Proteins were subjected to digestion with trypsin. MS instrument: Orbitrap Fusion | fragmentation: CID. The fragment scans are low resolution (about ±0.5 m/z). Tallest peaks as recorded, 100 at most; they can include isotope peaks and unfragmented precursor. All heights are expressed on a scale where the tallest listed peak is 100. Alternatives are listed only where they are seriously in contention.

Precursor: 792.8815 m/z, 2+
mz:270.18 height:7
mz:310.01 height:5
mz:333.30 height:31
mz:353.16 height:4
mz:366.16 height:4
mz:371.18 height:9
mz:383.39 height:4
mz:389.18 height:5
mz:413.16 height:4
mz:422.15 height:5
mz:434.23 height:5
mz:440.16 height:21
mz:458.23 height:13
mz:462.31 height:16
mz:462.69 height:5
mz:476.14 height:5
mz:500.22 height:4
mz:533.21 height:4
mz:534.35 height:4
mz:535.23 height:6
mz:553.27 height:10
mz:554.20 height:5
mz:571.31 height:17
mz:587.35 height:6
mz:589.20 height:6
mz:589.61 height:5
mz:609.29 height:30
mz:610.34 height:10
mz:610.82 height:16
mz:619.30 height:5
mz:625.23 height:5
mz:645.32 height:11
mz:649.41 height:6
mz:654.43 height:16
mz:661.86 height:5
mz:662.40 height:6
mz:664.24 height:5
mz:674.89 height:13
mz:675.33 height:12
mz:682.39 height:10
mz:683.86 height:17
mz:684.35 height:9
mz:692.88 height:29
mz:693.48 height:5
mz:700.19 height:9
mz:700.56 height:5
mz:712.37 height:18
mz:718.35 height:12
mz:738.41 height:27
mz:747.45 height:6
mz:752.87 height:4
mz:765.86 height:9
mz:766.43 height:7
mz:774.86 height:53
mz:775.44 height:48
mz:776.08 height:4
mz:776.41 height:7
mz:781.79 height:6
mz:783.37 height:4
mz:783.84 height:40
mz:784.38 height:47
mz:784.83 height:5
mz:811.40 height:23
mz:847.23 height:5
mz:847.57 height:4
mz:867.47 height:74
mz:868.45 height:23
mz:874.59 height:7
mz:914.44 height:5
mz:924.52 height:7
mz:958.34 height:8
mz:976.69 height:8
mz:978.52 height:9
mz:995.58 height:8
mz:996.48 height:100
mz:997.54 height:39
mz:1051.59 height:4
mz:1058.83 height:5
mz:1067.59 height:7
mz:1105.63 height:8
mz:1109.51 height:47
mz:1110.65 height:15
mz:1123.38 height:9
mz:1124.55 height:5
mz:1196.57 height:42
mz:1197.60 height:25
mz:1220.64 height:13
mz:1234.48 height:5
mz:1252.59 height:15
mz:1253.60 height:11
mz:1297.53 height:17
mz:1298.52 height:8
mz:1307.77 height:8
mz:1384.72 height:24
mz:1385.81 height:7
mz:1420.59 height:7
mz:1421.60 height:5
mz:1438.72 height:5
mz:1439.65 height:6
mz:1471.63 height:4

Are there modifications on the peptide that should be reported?
Negative.

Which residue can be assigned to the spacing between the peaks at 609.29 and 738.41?
The difference is 129.12, which corresponds to glutamate (E), residue mass 129.04.

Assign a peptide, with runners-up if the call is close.
LSSTSLEEEFESVK
Certainty: confident, 99%

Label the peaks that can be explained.
270.18 (b3-H2O), 333.30 (y3), 371.18 (b4-H2O), 389.18 (b4), 434.23 (y7++), 458.23 (b5-H2O), 462.31 (y4), 476.14 (b5), 571.31 (b6-H2O), 609.29 (y5), 610.34 (y5 13C), 649.41 (y11++), 683.86 (y12-H2O++), 692.88 (y12++), 718.35 (b7), 738.41 (y6), 783.84 (parent-H2O++), 847.57 (b8), 867.47 (y7), 868.45 (y7 13C), 978.52 (y8-H2O), 996.48 (y8), 997.54 (y8 13C), 1105.63 (b10-H2O), 1109.51 (y9), 1110.65 (y9 13C), 1196.57 (y10), 1197.60 (y10 13C), 1234.48 (b11-H2O), 1252.59 (b11), 1253.60 (b11 13C), 1297.53 (y11), 1298.52 (y11 13C), 1384.72 (y12), 1385.81 (y12 13C), 1420.59 (b13-H2O), 1421.60 (b13-H2O 13C), 1438.72 (b13), 1471.63 (y13)